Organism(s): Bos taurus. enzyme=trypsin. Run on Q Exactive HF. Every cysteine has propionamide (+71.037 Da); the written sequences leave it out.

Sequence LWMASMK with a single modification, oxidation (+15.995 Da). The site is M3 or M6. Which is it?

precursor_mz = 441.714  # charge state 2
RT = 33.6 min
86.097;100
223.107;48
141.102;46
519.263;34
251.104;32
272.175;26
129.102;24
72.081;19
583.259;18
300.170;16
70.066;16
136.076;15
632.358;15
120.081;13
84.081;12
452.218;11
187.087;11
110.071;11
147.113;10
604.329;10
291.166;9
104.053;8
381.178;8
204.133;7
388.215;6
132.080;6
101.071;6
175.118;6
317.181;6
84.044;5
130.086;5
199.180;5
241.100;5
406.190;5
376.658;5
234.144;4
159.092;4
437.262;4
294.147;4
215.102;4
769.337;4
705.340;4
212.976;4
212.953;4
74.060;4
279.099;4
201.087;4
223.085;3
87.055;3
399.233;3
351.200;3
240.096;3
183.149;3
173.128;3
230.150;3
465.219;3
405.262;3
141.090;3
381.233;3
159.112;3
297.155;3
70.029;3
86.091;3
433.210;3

There is a fit between y2 at 294.147, y3 at 381.178 and y4 at 452.218 and M6, and none between y2 at 294.147, y3 at 381.178 and y4 at 452.218 and M3. M6 carries the modification: LWMASM[Oxidation]K.

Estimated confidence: 0.99
Marked peaks:
imm. K-17	84.081
imm. L/I	86.097
imm. M	104.053
y1-18	129.102
y1-17	130.086
y1	147.113
imm. W	159.092
y2-64	230.150
a2	272.175
y2	294.147
b2	300.170
y3-64	317.181
y6-17^2+	376.658
y3	381.178
y4-64	388.215
y4	452.218
y5-64	519.263
y5	583.259
y6-64	705.340
y6	769.337